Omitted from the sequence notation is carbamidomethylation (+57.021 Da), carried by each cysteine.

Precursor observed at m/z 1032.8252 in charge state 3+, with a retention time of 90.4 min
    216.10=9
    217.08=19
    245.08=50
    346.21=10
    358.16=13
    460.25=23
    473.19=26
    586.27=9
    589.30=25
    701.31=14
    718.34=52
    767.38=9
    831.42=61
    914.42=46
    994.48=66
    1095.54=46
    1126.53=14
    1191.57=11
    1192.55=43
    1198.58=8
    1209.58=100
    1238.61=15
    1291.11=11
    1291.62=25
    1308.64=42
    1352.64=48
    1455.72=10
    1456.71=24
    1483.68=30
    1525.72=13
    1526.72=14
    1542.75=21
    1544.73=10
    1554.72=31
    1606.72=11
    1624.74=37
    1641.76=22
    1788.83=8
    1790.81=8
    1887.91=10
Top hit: DELDLDGRPNLNMASFVNTYIEENAQK
Est. probability: 99%
Other candidates: none
Elemental formula: C132H206N36O48S
Theoretical neutral mass: 3095.4506 Da
Precursor error: +1.0 ppm
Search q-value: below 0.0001
Source protein: Glutamate decarboxylase (SMACR_01357, A0A8S8ZUT5)
Neutral mass: 3095.454 Da
Residues the ladder does not order: D1-E2, G7-R8, P9-L11, A25-K27
Interpreted peaks:
    216.10=9 = int NT
    217.08=19 = a_2
    245.08=50 = b_2
    346.21=10 = y_3
    358.16=13 = b_3
    460.25=23 = y_4
    473.19=26 = b_4
    586.27=9 = b_5
    589.30=25 = y_5
    701.31=14 = ?
    718.34=52 = y_6
    767.38=9 = ?
    831.42=61 = y_7
    914.42=46 = b_8
    994.48=66 = y_8
    1095.54=46 = y_9
    1126.53=14 = ?
    1191.57=11 = y_10-H2O
    1192.55=43 = y_10-NH3
    1198.58=8 = y_21²⁺
    1209.58=100 = y_10
    1238.61=15 = b_11
    1291.11=11 = ?
    1291.62=25 = y_11-NH3
    1308.64=42 = y_11
    1352.64=48 = b_12
    1455.72=10 = y_12
    1456.71=24 = ?
    1483.68=30 = b_13
    1525.72=13 = y_13-NH3
    1526.72=14 = y_13-NH3 iso1
    1542.75=21 = y_13
    1544.73=10 = ?
    1554.72=31 = b_14
    1606.72=11 = ?
    1624.74=37 = b_15-NH3
    1641.76=22 = b_15
    1788.83=8 = b_16
    1790.81=8 = ?
    1887.91=10 = ?

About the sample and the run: The sample was taken from Sordaria macrospora. Sample details: strain: R19027 (wild type); genotype: wild type; genome: PRJNA391581; material: mycelium; time: 7 days; medium: BMM liquid medium; method: trypsin digestion, pH 8. The proteins were cleaved with trypsin.